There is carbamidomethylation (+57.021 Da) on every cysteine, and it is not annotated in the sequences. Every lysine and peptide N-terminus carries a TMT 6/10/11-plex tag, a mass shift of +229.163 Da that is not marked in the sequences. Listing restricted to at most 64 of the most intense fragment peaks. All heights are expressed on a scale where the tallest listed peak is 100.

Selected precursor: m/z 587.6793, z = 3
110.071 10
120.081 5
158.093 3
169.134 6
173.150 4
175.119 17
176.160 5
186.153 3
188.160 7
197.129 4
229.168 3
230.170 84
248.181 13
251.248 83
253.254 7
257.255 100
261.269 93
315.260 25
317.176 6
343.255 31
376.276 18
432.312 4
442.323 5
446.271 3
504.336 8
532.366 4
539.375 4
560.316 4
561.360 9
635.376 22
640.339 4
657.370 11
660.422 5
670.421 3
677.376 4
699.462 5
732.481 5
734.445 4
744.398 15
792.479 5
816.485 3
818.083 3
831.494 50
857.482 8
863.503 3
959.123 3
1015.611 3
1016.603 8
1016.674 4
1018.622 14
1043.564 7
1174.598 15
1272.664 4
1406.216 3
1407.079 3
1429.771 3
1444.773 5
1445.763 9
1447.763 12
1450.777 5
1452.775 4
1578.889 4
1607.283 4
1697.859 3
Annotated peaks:
175.119  y_1
446.271  y_4
560.316  y_5
657.370  y_6
744.398  y_7
857.482  y_8
1043.564  y_9
1174.598  y_10
158.093  y_1-17
640.339  y_6-17
230.170  intact tag
Sequence: KMWLSPNGTIR [probable, 90%]
Calculated monoisotopic mass: 1760.0173 Da | Error: -0.7 ppm | Matched intensity: 20% | Cleavages seen: 8 of 10 | Order not fixed by the main ion series: G8-I10

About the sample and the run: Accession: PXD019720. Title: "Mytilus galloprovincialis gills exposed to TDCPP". The sample was sourced from Mytilus galloprovincialis. The sample: run type: fraction series; material: gills; mixed conditions: control, solvent control (acetone) and TDCPP 10 µg/L at 7 and 28 days; extract: high pH reversed-phase peptide fraction; fraction: fraction 8. The digest was prepared with trypsin. These spectra were measured on LTQ Orbitrap Elite.